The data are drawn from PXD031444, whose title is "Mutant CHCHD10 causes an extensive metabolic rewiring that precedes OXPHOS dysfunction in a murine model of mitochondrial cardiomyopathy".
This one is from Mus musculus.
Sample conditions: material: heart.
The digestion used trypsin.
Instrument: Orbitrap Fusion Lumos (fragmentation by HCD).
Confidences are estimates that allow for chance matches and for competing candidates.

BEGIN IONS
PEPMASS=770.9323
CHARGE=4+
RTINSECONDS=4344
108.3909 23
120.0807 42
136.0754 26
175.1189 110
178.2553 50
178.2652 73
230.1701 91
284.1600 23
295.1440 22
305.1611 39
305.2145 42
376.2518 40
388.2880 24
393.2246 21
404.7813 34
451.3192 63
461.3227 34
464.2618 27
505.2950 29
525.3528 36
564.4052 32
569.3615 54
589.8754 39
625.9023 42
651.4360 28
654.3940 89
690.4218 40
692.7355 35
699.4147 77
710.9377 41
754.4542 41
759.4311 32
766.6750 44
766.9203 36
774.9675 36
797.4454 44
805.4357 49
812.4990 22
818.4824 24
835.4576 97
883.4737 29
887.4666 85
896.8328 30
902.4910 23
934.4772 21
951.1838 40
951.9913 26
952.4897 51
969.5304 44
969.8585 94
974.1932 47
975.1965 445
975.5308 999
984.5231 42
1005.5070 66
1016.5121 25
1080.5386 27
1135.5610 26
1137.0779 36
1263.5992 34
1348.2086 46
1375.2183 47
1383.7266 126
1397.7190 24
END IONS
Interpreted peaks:
y1: 175.1189
y3: 393.2246
y4: 464.2618
y7: 805.4357
y8: 934.4772
y9: 1005.5070
y11: 1263.5992
y15^2: 887.4666
y16^2: 951.9913
y17^2: 1016.5121
y18^2: 1080.5386
y19^2: 1137.0779
y20^3: 902.4910
b1: 376.2518
b2^2: 404.7813
b3^2: 461.3227
b4^2: 525.3528
b5^2: 589.8754
b6^2: 654.3940
b7^2: 710.9377
b8^2: 774.9675
b12^3: 692.7355
b14^3: 759.4311
b15^3: 797.4454
b16^3: 835.4576
b18^3: 896.8328
b20^3: 969.5304
y2-NH3: 305.1611
p-NH3^4: 766.6750
immonium F: 120.0807
tag ion: 305.2145
p-NH3^4 13C: 766.9203
y16^2 13C: 952.4897
b20^3 13C: 969.8585
Hits:
1) [+304.2071]-AK[+304.2071]LQEEIQLREEAENNLAAFR (99%)
Modifications: a TMTpro tag on the N-terminus and a TMTpro tag on K2; Molecular formula: C122[13C]14H224N34[15N]4O42; Monoisotopic mass: 3079.6911 Da; Intensity explained: 37%; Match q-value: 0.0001; Protein match: Desmin (Des, P31001); Residues whose order the peaks leave open: L9-R10, A19-F20